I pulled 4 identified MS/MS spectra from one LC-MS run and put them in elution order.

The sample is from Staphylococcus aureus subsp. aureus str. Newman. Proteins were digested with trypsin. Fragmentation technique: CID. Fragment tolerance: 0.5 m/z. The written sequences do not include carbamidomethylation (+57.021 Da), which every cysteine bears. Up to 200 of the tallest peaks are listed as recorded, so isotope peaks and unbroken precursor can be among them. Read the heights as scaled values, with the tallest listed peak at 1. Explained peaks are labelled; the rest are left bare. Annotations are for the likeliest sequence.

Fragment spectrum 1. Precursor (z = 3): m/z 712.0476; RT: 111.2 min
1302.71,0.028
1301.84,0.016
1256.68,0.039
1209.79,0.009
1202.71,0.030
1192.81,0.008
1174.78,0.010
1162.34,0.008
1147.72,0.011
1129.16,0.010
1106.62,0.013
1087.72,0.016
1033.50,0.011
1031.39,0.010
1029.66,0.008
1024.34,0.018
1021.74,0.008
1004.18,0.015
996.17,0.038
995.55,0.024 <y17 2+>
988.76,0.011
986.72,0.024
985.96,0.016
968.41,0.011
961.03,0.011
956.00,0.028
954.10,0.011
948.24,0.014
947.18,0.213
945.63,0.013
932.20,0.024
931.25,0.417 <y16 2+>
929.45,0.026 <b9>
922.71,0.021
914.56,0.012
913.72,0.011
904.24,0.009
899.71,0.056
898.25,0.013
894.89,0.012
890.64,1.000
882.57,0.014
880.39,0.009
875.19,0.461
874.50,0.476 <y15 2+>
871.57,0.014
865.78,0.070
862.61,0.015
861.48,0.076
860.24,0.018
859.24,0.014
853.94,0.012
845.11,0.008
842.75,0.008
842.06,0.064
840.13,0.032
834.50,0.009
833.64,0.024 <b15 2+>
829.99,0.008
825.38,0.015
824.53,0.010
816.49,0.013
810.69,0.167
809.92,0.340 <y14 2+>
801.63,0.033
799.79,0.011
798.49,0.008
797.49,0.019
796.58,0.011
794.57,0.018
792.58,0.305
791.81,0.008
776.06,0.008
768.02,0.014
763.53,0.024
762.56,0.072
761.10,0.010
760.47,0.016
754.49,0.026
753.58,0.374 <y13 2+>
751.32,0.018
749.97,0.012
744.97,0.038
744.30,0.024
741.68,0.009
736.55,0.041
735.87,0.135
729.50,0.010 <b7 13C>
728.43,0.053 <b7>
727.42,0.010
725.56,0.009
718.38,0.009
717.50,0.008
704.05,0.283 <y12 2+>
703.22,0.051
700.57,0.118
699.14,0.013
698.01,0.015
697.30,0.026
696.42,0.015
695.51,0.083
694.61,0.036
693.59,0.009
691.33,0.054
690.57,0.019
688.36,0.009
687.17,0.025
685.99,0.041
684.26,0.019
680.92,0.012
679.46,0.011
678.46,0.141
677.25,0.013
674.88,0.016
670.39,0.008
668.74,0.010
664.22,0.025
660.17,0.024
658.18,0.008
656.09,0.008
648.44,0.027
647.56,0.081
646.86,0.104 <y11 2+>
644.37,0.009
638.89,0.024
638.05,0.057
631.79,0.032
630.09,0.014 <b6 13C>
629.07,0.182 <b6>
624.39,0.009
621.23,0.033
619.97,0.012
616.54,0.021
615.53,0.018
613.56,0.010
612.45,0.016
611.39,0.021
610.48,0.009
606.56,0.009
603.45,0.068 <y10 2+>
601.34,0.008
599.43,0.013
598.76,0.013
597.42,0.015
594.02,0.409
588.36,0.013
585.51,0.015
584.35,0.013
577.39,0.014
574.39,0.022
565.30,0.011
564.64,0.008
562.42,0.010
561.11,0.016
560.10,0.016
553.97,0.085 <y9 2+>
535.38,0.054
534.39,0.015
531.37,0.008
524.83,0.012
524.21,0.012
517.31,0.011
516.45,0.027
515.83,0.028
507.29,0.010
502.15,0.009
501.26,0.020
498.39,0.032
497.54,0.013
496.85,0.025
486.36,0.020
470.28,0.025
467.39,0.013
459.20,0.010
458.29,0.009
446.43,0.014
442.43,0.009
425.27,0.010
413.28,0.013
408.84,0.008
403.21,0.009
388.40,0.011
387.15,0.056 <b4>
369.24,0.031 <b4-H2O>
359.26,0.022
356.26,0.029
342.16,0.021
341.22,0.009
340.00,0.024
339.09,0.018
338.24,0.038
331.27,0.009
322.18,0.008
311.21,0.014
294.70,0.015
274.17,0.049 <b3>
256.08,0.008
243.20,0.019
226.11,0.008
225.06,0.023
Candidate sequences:
#1 SGEIELVNSVNPFR[+10.0083]IEGQK[+8.0142] (very high)
Formula: C80[13C]12H150N20[15N]6O31; Mass error: +1.2 ppm; From protein: Threonine synthase (thrC, A0A0H3KG89)

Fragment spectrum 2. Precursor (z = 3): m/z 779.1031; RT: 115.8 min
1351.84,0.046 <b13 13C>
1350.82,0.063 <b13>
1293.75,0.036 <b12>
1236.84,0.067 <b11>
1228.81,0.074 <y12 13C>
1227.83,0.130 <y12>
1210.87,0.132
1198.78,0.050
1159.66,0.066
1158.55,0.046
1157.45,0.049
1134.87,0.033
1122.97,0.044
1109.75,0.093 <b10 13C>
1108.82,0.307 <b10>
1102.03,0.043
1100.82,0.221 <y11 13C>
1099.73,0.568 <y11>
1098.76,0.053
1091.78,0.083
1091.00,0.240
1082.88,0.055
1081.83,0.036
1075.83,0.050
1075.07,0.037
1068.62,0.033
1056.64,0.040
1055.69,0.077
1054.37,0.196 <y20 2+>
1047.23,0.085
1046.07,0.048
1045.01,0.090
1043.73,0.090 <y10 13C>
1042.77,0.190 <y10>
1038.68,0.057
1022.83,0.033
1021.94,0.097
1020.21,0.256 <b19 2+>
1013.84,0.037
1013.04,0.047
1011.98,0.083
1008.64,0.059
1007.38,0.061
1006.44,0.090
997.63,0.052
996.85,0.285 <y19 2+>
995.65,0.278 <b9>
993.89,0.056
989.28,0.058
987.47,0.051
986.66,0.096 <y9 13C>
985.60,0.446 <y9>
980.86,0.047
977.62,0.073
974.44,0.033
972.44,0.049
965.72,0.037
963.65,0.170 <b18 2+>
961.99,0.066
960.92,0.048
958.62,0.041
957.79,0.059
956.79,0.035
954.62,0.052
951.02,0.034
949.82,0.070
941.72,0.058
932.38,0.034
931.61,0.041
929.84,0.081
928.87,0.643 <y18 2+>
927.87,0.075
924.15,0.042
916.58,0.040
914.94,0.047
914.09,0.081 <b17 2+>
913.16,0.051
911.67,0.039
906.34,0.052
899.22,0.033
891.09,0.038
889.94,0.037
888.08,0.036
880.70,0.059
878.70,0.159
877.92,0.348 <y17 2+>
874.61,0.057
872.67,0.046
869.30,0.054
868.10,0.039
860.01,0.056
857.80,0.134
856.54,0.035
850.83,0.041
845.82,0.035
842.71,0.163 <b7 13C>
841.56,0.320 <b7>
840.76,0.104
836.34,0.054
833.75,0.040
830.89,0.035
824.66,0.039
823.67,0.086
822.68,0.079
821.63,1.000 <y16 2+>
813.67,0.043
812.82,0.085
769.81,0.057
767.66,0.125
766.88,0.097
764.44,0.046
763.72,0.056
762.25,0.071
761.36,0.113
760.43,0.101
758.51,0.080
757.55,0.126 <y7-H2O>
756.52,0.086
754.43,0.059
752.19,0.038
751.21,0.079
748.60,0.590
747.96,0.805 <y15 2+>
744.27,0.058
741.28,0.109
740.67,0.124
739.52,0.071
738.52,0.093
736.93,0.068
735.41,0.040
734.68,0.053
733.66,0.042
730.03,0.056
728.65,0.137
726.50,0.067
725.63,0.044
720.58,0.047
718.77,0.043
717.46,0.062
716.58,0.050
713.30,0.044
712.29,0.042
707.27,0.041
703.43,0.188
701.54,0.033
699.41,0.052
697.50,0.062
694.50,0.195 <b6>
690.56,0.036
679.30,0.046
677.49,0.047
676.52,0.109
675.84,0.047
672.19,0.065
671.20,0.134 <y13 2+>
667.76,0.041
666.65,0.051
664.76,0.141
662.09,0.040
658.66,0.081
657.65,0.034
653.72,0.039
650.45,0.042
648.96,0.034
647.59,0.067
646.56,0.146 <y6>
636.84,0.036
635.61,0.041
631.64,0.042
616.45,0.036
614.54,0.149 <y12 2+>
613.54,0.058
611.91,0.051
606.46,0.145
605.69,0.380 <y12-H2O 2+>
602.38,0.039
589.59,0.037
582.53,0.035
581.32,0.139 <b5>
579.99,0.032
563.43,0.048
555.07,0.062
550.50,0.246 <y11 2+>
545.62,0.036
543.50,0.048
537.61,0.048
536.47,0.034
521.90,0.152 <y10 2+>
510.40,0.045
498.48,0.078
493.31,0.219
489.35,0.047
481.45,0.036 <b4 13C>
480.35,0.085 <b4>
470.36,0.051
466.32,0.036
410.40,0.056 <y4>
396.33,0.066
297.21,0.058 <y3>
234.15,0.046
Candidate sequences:
#1 DIDK[+8.0142]TIFPGIQGGPLEHVIAAK[+8.0142] (very high)
Formula: C94[13C]12H171N23[15N]4O31; Mass error: -1.9 ppm; From protein: Serine hydroxymethyltransferase (glyA, A6QIV7)

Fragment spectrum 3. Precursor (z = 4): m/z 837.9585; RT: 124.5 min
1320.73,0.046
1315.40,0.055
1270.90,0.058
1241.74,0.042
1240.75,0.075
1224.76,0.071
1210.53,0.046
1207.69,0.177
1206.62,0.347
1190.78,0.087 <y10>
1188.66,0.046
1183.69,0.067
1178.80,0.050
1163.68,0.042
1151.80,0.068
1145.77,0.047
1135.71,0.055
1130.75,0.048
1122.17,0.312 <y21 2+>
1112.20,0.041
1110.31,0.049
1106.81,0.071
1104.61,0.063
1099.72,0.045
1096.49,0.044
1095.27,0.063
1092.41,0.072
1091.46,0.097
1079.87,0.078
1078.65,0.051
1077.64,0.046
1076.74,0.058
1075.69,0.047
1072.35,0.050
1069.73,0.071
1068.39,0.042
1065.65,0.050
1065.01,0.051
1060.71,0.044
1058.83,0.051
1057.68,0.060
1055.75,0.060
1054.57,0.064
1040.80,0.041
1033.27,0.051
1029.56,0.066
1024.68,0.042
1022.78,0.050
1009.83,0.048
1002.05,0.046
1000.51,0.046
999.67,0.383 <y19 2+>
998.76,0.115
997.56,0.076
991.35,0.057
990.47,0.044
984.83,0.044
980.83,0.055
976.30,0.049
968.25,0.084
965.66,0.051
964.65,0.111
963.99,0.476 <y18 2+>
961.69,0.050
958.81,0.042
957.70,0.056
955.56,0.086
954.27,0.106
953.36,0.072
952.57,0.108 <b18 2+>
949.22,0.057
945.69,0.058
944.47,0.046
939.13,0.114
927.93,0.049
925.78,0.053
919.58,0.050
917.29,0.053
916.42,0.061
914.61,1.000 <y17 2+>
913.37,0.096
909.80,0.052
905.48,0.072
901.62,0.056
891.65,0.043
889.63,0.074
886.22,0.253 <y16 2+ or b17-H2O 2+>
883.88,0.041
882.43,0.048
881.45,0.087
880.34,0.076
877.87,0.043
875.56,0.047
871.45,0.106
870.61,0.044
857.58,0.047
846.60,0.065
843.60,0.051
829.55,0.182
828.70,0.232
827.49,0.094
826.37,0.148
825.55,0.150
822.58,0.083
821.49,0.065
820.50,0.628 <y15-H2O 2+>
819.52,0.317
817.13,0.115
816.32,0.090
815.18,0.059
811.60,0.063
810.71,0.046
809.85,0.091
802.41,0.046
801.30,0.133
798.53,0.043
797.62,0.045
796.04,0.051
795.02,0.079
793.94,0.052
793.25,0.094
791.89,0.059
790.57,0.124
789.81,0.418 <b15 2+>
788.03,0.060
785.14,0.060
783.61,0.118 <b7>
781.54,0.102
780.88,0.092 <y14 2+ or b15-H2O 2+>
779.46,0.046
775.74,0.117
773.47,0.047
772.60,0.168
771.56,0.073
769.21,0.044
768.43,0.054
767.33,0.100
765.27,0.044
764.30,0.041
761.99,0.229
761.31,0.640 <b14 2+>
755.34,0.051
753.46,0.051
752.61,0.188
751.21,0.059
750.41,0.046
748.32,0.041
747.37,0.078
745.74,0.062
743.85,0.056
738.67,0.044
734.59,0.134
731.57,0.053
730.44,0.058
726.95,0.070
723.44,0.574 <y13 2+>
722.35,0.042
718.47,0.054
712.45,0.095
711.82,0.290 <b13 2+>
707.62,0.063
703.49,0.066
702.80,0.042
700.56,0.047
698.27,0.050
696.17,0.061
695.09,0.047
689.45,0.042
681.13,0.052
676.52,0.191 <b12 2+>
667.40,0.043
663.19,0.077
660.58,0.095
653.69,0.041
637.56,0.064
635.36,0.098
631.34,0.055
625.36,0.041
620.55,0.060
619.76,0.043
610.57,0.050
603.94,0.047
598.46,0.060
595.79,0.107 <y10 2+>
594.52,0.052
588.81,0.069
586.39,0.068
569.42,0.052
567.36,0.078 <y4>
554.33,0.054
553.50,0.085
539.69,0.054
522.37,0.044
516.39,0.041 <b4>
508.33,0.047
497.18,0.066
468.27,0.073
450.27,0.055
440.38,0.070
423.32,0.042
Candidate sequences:
#1 K[+8.0142]IEHGPLPLINMAVGIPDGPTPQGIIDHFQK[+8.0142] (very high)
Formula: C140[13C]12H242N36[15N]4O42S; Mass error: +0.4 ppm; From protein: Aminotransferase (NWMN_2460, A0A0H3KF73)

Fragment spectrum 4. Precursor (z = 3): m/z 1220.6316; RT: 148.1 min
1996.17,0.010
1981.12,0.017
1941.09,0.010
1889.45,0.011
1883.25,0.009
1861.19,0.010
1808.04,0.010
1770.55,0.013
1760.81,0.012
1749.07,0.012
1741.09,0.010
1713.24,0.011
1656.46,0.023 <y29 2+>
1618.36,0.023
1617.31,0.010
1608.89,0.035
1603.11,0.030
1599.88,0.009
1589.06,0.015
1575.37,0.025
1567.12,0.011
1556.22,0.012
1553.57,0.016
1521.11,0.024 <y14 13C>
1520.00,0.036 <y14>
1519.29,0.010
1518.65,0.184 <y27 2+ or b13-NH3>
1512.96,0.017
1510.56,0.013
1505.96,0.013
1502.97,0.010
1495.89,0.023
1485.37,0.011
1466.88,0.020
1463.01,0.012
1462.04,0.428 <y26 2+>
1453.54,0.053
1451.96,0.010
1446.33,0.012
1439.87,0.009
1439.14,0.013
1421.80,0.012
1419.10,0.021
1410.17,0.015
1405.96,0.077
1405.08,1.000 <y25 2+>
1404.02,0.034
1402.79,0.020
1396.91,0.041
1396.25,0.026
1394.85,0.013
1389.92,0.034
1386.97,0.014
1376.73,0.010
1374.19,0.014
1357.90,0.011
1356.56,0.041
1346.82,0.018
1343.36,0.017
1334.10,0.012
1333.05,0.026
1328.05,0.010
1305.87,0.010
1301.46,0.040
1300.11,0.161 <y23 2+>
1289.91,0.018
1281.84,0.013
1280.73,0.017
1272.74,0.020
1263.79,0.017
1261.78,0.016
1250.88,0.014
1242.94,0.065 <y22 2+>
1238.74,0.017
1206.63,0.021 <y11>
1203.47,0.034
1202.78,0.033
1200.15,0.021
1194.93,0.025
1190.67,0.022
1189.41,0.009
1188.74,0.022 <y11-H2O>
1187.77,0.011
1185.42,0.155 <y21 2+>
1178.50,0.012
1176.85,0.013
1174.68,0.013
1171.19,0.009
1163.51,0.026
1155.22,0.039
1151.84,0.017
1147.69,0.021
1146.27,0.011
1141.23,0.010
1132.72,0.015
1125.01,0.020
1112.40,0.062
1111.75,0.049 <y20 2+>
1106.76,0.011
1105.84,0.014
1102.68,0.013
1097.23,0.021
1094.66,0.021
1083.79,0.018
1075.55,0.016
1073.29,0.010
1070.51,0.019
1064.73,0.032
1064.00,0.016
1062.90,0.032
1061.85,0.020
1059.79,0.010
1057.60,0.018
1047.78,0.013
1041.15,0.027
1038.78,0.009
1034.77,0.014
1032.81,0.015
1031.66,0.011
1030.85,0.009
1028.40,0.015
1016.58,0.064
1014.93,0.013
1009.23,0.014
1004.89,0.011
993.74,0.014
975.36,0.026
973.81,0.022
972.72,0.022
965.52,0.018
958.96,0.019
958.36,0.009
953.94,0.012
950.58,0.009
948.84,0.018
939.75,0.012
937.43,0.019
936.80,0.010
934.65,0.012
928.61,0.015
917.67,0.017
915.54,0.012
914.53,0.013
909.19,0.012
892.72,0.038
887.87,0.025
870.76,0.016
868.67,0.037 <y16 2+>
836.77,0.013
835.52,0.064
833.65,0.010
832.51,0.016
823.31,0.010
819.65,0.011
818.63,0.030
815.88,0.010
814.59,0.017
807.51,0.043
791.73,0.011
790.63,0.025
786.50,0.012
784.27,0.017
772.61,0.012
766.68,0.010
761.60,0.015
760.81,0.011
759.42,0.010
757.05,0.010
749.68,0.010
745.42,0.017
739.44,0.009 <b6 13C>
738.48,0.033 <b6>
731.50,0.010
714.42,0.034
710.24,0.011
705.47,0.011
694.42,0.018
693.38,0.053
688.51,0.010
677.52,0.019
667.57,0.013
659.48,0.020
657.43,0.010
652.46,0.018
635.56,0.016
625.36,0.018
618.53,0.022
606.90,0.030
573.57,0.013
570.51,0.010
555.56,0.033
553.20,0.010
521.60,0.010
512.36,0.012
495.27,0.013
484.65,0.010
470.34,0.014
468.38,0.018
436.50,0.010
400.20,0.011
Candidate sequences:
#1 FSNYLLNPINDFPELFTDTLVNSISANK[+8.0142]DITK[+8.0142] (high)
Formula: C154[13C]12H255N35[15N]4O53; Mass error: -0.3 ppm; From protein: Type VII secretion system accessory factor EsaA (esaA, P0C049)